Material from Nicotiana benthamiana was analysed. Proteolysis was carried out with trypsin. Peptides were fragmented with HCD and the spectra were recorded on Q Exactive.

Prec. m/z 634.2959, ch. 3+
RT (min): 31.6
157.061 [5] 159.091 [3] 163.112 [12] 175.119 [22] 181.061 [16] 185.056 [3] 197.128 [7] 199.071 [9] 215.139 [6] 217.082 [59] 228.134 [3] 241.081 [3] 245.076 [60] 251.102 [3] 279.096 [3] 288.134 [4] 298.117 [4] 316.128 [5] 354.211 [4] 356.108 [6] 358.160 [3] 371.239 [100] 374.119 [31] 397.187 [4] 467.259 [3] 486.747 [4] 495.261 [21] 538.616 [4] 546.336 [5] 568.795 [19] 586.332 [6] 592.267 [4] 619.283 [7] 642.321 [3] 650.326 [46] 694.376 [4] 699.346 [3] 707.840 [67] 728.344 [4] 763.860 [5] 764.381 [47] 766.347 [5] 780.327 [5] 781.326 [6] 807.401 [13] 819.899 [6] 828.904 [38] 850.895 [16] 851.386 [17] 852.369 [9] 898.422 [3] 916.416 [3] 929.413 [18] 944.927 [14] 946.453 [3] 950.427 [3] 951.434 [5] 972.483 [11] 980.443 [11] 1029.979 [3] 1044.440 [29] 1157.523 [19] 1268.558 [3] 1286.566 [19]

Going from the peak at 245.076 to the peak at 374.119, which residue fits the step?
Peak-to-peak difference 129.043; matches glutamate (E), residue mass 129.043.

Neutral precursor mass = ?
1899.866 Da [(m/z − 1.00728) × 3].

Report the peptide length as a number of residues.
It contains 15 residues.

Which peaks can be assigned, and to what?
371.239 is y3, 707.840 is y11++, 245.076 is b2, 217.082 is a2, 764.381 is y12++, 650.326 is y10++, 828.904 is y13++, 374.119 is b3, 175.119 is y1, 495.261 is y8++, 568.795 is y9++, 972.483 is y8-NH3, 619.283 is internal PSRYD, 197.128 is internal PV, 356.108 is b3-H2O, 819.899 is y13-H2O++, 486.747 is y8-NH3++, 354.211 is y3-NH3, 358.160 is internal EID, 251.102 is internal DY-CO, 279.096 is internal DY

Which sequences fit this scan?
DEEIDYFPSRYDPVR
Match confidence: 99%
Alternative assignments: none

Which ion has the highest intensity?
You are looking at y3 at m/z 371.239, which corresponds to the last 3 residues (PVR), charge 1+.

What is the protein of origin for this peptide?
Catalase (LOC104241039, A0A1U7Y628, Nicotiana sylvestris), residues 387 to 401 (other genes whose proteins hold it: 3).

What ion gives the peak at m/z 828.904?
m/z 828.904 is assigned as y13++, that is, the last 13 residues (EIDYFPSRYDPVR), charge 2+.